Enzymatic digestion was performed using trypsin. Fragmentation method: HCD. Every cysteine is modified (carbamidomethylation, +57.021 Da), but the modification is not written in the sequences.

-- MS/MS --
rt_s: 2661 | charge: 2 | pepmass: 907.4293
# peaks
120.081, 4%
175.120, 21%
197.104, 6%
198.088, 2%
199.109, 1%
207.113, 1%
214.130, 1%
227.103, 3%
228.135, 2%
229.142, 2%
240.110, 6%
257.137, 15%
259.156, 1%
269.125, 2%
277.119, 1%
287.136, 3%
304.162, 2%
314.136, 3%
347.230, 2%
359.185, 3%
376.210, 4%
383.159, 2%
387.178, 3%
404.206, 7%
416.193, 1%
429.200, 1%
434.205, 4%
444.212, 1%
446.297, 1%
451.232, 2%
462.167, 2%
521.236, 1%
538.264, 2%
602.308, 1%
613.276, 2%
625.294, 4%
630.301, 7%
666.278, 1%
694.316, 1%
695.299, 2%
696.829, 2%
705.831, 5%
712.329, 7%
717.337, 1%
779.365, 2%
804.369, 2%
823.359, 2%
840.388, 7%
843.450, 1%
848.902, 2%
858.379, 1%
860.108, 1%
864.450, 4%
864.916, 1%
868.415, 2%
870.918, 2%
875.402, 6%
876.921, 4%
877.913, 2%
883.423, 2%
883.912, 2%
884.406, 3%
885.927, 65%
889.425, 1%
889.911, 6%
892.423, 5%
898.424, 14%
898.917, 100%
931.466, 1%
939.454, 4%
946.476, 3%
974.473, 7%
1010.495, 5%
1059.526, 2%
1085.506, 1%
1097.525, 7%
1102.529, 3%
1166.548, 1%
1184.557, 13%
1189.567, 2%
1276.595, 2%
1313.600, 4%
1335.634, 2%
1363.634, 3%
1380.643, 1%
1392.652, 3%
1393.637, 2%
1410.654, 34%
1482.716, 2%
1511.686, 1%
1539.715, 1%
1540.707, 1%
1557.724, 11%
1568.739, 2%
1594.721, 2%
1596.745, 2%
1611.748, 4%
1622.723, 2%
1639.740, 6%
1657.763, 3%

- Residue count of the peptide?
  Its length is 16 residues.

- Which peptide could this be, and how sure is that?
  (carb)-GRFPESSAVQSSSFER
Conf.: 99%

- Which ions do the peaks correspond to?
  immonium F at 120.08, y1 at 175.12, internal PE-CO at 199.11, internal PE at 227.10, internal VQ at 228.14, a2 at 229.14, b2-NH3 at 240.11, b2 at 257.14, internal FE at 277.12, y2-NH3 at 287.14, y2 at 304.16, internal PES at 314.14, a3 at 376.21, b3-NH3 at 387.18, b3 at 404.21, b8-H2O(2+) at 429.20, y3-NH3 at 434.21, y3 at 451.23, y4-NH3 at 521.24, y4 at 538.26, a5 at 602.31, b5-NH3 at 613.28, y5 at 625.29, b5 at 630.30, y6-H2O at 694.32, y6-NH3 at 695.30, y13-H2O(2+) at 696.83, y13(2+) at 705.83, y6 at 712.33, b6 at 717.34, y14(2+) at 779.37, b7 at 804.37, y7-NH3 at 823.36, y7 at 840.39, y15-NH3(2+) at 848.90, b8-NH3 at 858.38, b8 at 875.40, precursor-H2O(2+) at 898.42, precursor-NH3(2+) at 898.92, y8 at 939.45, a9 at 946.48, b9 at 974.47, y9 at 1010.50, b10-NH3 at 1085.51, y10 at 1097.53, b10 at 1102.53, y11-H2O at 1166.55, y11 at 1184.56, b11 at 1189.57, b12 at 1276.60, y12 at 1313.60, a13 at 1335.63, b13 at 1363.63, y13-H2O at 1392.65, y13-NH3 at 1393.64, y13 at 1410.65, y14-H2O at 1539.72, y14-NH3 at 1540.71, y14 at 1557.72, a15 at 1611.75, b15-NH3 at 1622.72, b15 at 1639.74

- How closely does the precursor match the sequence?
  Calculated m/z: 907.4268; error: +2.7 ppm.